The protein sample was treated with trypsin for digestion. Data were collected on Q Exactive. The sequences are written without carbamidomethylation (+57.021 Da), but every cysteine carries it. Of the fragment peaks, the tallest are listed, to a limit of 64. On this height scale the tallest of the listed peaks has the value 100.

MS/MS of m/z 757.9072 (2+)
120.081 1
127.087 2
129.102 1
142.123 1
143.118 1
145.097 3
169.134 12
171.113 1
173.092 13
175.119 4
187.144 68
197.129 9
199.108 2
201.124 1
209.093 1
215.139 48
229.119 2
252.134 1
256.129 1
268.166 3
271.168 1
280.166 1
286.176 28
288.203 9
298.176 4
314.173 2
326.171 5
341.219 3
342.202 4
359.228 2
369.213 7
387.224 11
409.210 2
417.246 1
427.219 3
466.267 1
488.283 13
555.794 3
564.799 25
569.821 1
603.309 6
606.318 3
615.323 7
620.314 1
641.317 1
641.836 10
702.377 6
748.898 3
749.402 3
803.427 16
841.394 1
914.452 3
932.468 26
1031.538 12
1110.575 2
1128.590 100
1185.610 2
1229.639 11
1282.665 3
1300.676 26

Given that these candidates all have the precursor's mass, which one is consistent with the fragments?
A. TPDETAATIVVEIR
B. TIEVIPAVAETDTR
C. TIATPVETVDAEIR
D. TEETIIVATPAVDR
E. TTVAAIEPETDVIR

C - TIATPVETVDAEIR.

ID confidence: 99%
Fragment ions:
* 145.097 = int. AT-CO
* 171.113 = int. TP-CO
* 173.092 = int. AT
* 175.119 = y1
* 187.144 = a2
* 197.129 = b2-H2O
* 199.108 = int. TP
* 201.124 = int. TV
* 215.139 = b2
* 229.119 = int. VE
* 268.166 = b3-H2O
* 280.166 = int. TPV-H2O
* 286.176 = b3
* 288.203 = y2
* 298.176 = int. TPV
* 314.173 = int. AEI
* 326.171 = int. PVE
* 359.228 = a4
* 369.213 = b4-H2O
* 387.224 = b4
* 417.246 = y3
* 427.219 = int. TPVE
* 466.267 = b5-H2O
* 488.283 = y4
* 555.794 = y10-H2O++
* 564.799 = y10++
* 603.309 = y5
* 606.318 = y11-H2O++
* 615.323 = y11++
* 641.317 = int. PVETVD
* 641.836 = y12-H2O++
* 702.377 = y6
* 748.898 = precursor-H2O++
* 749.402 = precursor-H2O++ isotope
* 803.427 = y7
* 914.452 = y8-H2O
* 932.468 = y8
* 1031.538 = y9
* 1110.575 = y10-H2O
* 1128.590 = y10
* 1229.639 = y11
* 1282.665 = y12-H2O
* 1300.676 = y12